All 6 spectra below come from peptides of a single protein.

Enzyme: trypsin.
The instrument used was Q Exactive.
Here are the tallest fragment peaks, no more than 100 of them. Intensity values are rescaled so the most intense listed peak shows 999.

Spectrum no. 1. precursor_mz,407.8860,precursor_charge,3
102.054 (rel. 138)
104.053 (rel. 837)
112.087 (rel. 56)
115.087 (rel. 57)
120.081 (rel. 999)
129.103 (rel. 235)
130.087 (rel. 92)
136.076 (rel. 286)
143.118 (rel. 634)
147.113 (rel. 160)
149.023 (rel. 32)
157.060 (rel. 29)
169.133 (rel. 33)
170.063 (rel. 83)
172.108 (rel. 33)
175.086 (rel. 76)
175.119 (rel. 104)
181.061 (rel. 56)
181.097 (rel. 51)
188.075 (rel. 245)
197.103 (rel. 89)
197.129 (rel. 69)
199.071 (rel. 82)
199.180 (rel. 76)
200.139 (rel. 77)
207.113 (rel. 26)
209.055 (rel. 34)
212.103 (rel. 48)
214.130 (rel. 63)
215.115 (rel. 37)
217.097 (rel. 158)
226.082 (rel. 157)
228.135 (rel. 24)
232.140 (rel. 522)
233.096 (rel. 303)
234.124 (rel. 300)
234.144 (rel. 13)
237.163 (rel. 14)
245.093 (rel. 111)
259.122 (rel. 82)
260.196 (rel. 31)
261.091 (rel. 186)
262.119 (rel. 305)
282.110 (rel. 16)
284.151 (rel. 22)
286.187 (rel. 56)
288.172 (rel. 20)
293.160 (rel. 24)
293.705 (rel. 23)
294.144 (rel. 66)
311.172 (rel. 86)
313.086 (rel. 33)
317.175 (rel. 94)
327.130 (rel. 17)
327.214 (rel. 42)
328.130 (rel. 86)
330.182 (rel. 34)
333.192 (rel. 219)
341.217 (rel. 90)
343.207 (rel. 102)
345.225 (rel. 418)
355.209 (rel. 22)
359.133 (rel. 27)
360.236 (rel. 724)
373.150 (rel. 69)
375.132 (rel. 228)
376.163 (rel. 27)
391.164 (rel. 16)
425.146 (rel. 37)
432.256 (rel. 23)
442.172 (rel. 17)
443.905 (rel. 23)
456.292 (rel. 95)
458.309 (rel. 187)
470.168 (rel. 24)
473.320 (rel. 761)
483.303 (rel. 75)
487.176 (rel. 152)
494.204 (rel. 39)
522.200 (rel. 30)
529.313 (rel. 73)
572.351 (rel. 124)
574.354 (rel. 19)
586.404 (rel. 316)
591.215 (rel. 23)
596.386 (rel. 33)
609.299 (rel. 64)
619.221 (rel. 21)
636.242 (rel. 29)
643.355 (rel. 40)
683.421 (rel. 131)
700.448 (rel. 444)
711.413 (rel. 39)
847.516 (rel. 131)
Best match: MENFNLIGRK
Confidence: very strong
Marked peaks: 147.113 y1 | 360.236 y3 | 473.320 y4 | 237.163 y4++ | 586.404 y5 | 293.705 y5++ | 700.448 y6 | 847.516 y7 | 261.091 b2 | 375.132 b3 | 522.200 b4 | 636.242 b5 | 129.103 y1-H2O | 130.087 y1-NH3 | 286.187 y2-NH3 | 343.207 y3-NH3 | 172.108 y3-NH3++ | 456.292 y4-NH3 | 683.421 y6-NH3 | 619.221 b5-NH3 | 233.096 a2 | 494.204 a4 | 200.139 int(NL-CO) | 214.130 int(GR) | 228.135 int(NL) | 234.124 int(NF-CO) | 262.119 int(NF) | 327.214 int(IGR) | 341.217 int(NLI) | 373.150 int(ENF-H2O) | 376.163 int(NFN) | 391.164 int(ENF) | 102.054 imm(E) | 104.053 imm(M) | 112.087 imm(R-NH3) | 120.081 imm(F)

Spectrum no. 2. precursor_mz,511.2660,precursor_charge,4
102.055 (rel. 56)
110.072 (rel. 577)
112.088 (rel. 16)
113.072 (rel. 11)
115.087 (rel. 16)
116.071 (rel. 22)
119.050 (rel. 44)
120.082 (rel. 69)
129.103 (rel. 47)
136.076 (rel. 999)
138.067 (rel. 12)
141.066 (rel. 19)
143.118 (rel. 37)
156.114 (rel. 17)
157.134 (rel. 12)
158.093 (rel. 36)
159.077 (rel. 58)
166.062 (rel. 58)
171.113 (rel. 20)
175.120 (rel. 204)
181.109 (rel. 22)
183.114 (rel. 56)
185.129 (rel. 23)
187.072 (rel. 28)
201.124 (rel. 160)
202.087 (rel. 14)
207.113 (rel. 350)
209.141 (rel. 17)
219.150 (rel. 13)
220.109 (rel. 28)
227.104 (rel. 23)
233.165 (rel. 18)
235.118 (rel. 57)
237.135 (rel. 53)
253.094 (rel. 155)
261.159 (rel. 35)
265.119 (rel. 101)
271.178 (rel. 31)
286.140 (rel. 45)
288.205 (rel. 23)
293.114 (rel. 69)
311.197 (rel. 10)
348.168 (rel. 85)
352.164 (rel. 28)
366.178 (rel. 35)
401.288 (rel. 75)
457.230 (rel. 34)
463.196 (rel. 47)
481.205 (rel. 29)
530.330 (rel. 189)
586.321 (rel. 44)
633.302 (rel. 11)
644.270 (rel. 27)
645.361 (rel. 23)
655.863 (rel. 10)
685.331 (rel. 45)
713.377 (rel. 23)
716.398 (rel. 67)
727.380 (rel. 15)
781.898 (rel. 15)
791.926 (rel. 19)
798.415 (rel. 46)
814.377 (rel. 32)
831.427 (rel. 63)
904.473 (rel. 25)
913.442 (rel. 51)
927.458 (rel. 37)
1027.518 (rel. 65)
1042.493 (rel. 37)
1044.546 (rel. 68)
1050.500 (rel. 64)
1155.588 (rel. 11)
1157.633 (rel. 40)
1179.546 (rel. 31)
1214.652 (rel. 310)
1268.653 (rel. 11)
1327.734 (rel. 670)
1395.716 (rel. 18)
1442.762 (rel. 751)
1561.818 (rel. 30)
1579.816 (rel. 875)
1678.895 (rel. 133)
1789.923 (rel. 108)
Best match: AYEVHDLGIGRDADELLR
Confidence: very strong
Marked peaks: 175.120 y1 | 288.205 y2 | 401.288 y3 | 530.330 y4 | 645.361 y5 | 716.398 y6 | 831.427 y7 | 1044.546 y9 | 1157.633 y10 | 1214.652 y11 | 1327.734 y12 | 1442.762 y13 | 1579.816 y14 | 1678.895 y15 | 904.473 y16++ | 158.093 y1-NH3 | 271.178 y2-NH3 | 1027.518 y9-NH3 | 655.863 y12-NH3++ | 713.377 y13-NH3++ | 1561.818 y14-H2O | 781.898 y14-NH3++ | 1789.923 y16-H2O | 207.113 a2 | 143.118 int(LG-CO) | 159.077 int(DA-CO) | 171.113 int(LG) | 187.072 int(DA) | 209.141 int(VH-CO) | 237.135 int(VH) | 253.094 int(HD) | 265.119 int(YE-CO) | 286.140 int(DLG) | 293.114 int(YE) | 348.168 int(EVH-H2O) | 352.164 int(VHD) | 366.178 int(EVH) | 481.205 int(EVHD) | 102.055 imm(E) | 110.072 imm(H) | 112.088 imm(R-NH3) | 136.076 imm(Y)

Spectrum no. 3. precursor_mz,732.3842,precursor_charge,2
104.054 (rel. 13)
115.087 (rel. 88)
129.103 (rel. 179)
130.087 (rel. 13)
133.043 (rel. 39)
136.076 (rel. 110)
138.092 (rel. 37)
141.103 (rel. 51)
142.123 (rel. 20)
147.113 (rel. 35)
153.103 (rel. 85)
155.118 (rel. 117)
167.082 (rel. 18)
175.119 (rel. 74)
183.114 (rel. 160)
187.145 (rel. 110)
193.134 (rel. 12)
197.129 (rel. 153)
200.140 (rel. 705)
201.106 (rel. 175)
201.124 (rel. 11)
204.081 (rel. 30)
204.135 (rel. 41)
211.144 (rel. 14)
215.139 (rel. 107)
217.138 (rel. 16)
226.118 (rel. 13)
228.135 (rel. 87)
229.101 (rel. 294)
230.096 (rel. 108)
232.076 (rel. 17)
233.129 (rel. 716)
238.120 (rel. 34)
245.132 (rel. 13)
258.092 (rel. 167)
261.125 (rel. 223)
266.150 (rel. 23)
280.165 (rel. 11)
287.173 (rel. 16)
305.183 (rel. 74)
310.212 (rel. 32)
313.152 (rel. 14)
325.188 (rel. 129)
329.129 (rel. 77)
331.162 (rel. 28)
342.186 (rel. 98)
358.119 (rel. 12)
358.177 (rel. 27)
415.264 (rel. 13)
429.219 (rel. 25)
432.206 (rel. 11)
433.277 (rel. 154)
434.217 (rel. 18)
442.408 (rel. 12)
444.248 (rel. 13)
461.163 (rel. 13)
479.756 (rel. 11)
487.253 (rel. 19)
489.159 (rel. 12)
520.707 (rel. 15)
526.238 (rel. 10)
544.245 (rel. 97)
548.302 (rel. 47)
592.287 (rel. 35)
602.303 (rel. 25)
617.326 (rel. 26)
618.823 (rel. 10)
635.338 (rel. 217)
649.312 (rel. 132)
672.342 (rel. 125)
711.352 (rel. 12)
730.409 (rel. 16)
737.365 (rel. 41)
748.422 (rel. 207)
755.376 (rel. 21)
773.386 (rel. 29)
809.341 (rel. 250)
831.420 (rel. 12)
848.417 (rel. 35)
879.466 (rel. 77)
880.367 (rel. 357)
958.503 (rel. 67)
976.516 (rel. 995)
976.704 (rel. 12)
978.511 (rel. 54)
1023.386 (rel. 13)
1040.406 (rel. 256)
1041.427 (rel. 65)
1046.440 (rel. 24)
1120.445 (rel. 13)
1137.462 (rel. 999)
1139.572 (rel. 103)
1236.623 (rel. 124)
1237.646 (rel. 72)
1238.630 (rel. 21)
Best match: NLPYPMISDKTGK
Confidence: very strong
Marked peaks: 147.113 y1 | 204.135 y2 | 305.183 y3 | 433.277 y4 | 548.302 y5 | 635.338 y6 | 748.422 y7 | 879.466 y8 | 976.516 y9 | 1139.572 y10 | 1236.623 y11 | 618.823 y11++ | 228.135 b2 | 325.188 b3 | 129.103 y1-H2O | 130.087 y1-NH3 | 287.173 y3-H2O | 415.264 y4-H2O | 617.326 y6-H2O | 730.409 y7-H2O | 958.503 y9-H2O | 479.756 y9-H2O++ | 200.140 a2 | 313.152 int(SDK-H2O) | 331.162 int(SDK) | 342.186 int(PMI) | 358.177 int(PYP) | 429.219 int(PMIS) | 444.248 int(ISDK) | 544.245 int(PMISD) | 602.303 int(PYPMI) | 672.342 int(PMISDK) | 104.054 imm(M) | 136.076 imm(Y)
Probable co-eluting peptide: ITIPC(+57.02)AC(+57.02)GGTMQR (2+), giving 175.119 y1 | 215.139 b2 | 434.217 y3 | 592.287 y5 | 649.312 y6 | 809.341 y7 | 1040.406 y9 | 1137.462 y10

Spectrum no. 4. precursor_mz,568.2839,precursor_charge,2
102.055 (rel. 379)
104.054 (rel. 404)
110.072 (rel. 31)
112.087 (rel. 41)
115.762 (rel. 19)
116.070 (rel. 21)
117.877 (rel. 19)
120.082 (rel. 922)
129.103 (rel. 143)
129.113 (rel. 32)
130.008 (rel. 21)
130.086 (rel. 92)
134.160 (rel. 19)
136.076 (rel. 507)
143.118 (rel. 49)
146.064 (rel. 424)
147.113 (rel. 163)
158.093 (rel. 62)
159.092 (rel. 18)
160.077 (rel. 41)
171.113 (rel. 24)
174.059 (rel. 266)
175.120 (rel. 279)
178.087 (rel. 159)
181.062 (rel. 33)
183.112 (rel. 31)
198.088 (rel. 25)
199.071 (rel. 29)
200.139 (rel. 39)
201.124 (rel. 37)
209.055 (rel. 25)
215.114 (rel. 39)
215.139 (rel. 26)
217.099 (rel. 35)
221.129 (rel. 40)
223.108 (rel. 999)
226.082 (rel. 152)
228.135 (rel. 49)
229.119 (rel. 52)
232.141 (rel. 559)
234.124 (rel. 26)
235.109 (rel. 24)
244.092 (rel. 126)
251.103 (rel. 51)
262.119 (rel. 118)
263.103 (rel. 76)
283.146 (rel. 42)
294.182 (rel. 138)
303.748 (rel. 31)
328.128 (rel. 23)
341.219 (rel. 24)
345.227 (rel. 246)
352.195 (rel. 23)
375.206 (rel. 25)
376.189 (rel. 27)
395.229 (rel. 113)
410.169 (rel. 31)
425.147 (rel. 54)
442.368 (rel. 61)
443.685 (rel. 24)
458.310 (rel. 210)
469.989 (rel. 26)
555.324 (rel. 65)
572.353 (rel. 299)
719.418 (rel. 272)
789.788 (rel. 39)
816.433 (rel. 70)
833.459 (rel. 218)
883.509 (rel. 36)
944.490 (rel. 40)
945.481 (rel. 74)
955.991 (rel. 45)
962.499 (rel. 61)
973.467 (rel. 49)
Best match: (+42.01)-MENFNLIGR
Confidence: very strong
Marked peaks: 175.120 y1 | 232.141 y2 | 345.227 y3 | 458.310 y4 | 572.353 y5 | 719.418 y6 | 833.459 y7 | 174.059 b1 | 158.093 y1-NH3 | 215.114 y2-NH3 | 555.324 y5-NH3 | 816.433 y7-NH3 | 944.490 y8-H2O | 945.481 y8-NH3 | 146.064 a1 | 143.118 int(IG-CO) | 171.113 int(IG) | 200.139 int(NL-CO) | 226.082 int(EN-H2O) | 228.135 int(NL) | 234.124 int(NF-CO) | 244.092 int(EN) | 262.119 int(NF) | 341.219 int(NLI) | 375.206 int(FNL) | 102.055 imm(E) | 104.054 imm(M) | 112.087 imm(R-NH3) | 120.082 imm(F) | 129.113 imm(R)

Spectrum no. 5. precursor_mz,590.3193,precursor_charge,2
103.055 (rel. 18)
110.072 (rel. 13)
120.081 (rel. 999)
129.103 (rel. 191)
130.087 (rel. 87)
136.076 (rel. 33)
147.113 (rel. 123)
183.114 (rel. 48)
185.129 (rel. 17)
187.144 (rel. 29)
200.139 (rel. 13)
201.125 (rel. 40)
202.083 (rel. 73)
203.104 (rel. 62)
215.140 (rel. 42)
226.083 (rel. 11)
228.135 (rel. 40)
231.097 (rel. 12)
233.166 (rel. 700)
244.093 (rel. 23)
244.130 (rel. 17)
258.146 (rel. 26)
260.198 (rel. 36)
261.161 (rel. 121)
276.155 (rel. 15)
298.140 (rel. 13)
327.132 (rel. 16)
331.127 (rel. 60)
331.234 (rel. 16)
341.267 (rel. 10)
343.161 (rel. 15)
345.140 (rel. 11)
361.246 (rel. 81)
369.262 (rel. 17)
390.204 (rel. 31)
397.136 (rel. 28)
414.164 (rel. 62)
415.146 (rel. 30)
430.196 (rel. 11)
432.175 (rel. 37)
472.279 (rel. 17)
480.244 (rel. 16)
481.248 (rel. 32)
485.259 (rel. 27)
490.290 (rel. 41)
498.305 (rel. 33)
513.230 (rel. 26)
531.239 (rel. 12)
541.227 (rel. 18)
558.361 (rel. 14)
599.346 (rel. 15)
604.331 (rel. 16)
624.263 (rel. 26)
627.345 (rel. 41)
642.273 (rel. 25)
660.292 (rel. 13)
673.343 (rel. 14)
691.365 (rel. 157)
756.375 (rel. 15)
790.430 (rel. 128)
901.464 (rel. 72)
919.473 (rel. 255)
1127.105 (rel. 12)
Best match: FIEVSNETIK
Confidence: very strong
Marked peaks: 147.113 y1 | 260.198 y2 | 361.246 y3 | 490.290 y4 | 604.331 y5 | 691.365 y6 | 790.430 y7 | 919.473 y8 | 261.161 b2 | 390.204 b3 | 129.103 y1-H2O | 130.087 y1-NH3 | 472.279 y4-H2O | 901.464 y8-H2O | 233.166 a2 | 187.144 int(TI-CO) | 202.083 int(SN) | 203.104 int(ET-CO) | 215.140 int(TI) | 226.083 int(NE-H2O) | 231.097 int(ET) | 244.093 int(NE) | 327.132 int(NET-H2O) | 331.127 int(SNE) | 345.140 int(NET) | 430.196 int(EVSN) | 432.175 int(SNET) | 120.081 imm(F)

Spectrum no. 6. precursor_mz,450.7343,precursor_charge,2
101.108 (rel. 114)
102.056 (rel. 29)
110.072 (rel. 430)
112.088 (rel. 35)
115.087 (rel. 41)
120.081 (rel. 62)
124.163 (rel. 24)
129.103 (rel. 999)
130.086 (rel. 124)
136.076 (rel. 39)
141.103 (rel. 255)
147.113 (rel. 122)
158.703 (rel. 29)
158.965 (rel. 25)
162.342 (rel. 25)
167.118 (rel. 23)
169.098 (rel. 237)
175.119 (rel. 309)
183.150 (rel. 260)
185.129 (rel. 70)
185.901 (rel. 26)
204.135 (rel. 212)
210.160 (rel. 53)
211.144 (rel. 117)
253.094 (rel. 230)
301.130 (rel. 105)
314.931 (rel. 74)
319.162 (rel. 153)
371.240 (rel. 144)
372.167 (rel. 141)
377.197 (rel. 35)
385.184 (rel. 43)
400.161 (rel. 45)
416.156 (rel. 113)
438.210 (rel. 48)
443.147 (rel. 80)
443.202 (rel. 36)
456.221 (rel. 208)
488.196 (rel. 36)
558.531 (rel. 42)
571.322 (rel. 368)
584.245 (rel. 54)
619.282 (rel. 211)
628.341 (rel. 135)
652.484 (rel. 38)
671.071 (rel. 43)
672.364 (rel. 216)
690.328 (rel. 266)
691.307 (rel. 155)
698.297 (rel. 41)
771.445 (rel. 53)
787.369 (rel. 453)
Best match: LPAYHDGK
Confidence: very strong
Marked peaks: 147.113 y1 | 204.135 y2 | 319.162 y3 | 456.221 y4 | 619.282 y5 | 690.328 y6 | 787.369 y7 | 211.144 b2 | 129.103 y1-H2O | 130.086 y1-NH3 | 438.210 y4-H2O | 385.184 y7-H2O++ | 183.150 a2 | 372.167 int(AYH) | 416.156 int(YHD) | 584.245 int(PAYHD) | 101.108 imm(K) | 110.072 imm(H) | 136.076 imm(Y)

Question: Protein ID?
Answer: Alkyl hydroperoxide reductase C (ahpC, A0A0B7GXQ1, Treponema phagedenis).

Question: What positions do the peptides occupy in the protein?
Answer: MENFNLIGR (1-9), MENFNLIGRK (1-10), LPAYHDGK (16-23), FIEVSNETIK (24-33), NLPYPMISDKTGK (94-106), AYEVHDLGIGRDADELLR (136-153).

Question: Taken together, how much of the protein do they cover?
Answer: 59/190 residues (31%).